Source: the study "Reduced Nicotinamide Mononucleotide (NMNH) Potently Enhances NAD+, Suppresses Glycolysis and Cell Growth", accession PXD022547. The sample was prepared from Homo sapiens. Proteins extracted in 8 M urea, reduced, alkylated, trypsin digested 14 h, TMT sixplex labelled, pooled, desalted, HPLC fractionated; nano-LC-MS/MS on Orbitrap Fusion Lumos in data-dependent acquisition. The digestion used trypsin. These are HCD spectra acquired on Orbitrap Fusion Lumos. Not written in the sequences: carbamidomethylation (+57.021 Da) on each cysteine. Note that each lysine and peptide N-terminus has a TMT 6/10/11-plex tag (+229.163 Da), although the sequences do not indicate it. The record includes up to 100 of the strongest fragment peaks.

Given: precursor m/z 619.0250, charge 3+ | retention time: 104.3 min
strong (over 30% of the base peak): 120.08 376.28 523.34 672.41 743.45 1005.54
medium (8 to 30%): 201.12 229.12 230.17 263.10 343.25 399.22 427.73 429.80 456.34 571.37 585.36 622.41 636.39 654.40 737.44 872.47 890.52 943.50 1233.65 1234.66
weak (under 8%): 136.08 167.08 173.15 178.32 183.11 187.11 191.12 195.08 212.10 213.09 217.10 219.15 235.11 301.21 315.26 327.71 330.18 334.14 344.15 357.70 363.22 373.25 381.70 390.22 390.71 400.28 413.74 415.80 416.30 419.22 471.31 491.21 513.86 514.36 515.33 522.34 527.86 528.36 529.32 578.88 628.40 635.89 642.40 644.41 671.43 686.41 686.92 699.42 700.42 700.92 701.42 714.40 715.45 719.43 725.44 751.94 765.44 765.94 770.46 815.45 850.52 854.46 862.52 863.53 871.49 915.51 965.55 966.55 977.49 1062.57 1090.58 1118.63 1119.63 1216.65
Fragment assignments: 376.28 is y1; 523.34 is y2; 622.41 is y3; 737.44 is y4; 850.52 is y5; 965.55 is y6; 343.25 is b1; 456.34 is b2; 571.37 is b3; 672.41 is b4; 743.45 is b5; 890.52 is b6; 1005.54 is b7; 1118.63 is b8; 1233.65 is b9; 719.43 is y4-H2O; 654.40 is b4-H2O; 725.44 is b5-H2O; 315.26 is a1; 644.41 is a4; 715.45 is a5; 862.52 is a6; 201.12 is internal LD-CO; 229.12 is internal LD; 235.11 is internal FD-CO; 263.10 is internal FD; 334.14 is internal AFD; 344.15 is internal DLD; 491.21 is internal FDLD; 120.08 is immonium F; 230.17 is whole tag; 863.53 is a6 isotope; 966.55 is y6 isotope; 1119.63 is b8 isotope
Best candidate: LLDTAFDLDVFK, 99%
Mods: only the fixed ones
Molecular formula: C82[13C]8H141N15[15N]2O24
Calculated mass: 1854.0544 Da
Intensity explained: 68%
Bonds covered: 11 of 11
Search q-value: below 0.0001
Taxon: Homo sapiens
Measured neutral mass: 1854.053 Da
Order not fixed by the main ion series: none